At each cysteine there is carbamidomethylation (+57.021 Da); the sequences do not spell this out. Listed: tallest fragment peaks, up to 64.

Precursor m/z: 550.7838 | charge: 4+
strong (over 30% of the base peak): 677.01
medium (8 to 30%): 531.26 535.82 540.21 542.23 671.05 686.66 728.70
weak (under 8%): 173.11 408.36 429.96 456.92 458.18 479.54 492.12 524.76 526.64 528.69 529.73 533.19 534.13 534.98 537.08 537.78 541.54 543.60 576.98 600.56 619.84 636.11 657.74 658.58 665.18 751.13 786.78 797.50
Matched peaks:
173.11  b1
458.18  y12+++
479.54  y8++
492.12  b9-H2O++
534.98  y9-H2O++
600.56  y10++
619.84  y16+++
636.11  y11++
657.74  y17+++
677.01  y18+++
686.66  y12++
Candidate: [Carbamyl]-EGNERAETALEVFASRIHK (moderate)

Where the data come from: The sample is from Bacillus subtilis subsp. subtilis str. 168. Experimental condition: strain: 168 trp+; material: cells; extract: Lys-C digest; method: LTQ Orbitrap Elite, CID. Fragmentation method: CID. Fragments were measured at unit resolution, so match them within 0.5 m/z.